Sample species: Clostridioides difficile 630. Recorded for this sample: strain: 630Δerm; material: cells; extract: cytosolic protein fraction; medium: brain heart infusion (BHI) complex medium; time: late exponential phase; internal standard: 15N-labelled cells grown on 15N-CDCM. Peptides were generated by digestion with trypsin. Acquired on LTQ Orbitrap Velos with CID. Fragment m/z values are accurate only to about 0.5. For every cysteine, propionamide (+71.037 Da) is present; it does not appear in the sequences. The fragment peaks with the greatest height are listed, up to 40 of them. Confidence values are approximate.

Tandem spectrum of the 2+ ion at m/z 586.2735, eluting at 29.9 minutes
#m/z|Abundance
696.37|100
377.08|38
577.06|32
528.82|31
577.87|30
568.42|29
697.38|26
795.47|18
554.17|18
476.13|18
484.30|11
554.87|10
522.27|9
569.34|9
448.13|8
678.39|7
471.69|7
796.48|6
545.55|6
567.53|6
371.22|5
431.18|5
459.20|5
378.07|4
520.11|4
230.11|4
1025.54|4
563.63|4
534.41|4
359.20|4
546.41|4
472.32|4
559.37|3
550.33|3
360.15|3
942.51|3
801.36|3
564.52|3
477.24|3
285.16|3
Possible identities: {"DNM[Oxidation]VPDLSHK": "99%"}
PTMs: oxidation on M3 | Formula: C48H78N14O18S | Calculated mass: 1170.5339 Da | Precursor error: -1.3 ppm | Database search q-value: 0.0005 | Source protein: Protein translocase subunit SecA 2 (secA2, Q183M9) | Protein positions: 187-196 | Neutral mass: 1170.532 Da | Order not shown by the fragments: P5-D6, S8-H9
Marked peaks:
y3	371.22
y4	484.30
y6	696.37
y7	795.47
y8	942.51
y8++	471.69
y9++	528.82
b2	230.11
b3	377.08
b4	476.13
b7	801.36
b9	1025.54
y6-H2O	678.39
b3-H2O	359.20
b4-NH3	459.20
a4	448.13
prec-H2O++	577.06
b3 M+1	378.07
b4 M+1	477.24
y6 M+1	697.38
y7 M+1	796.48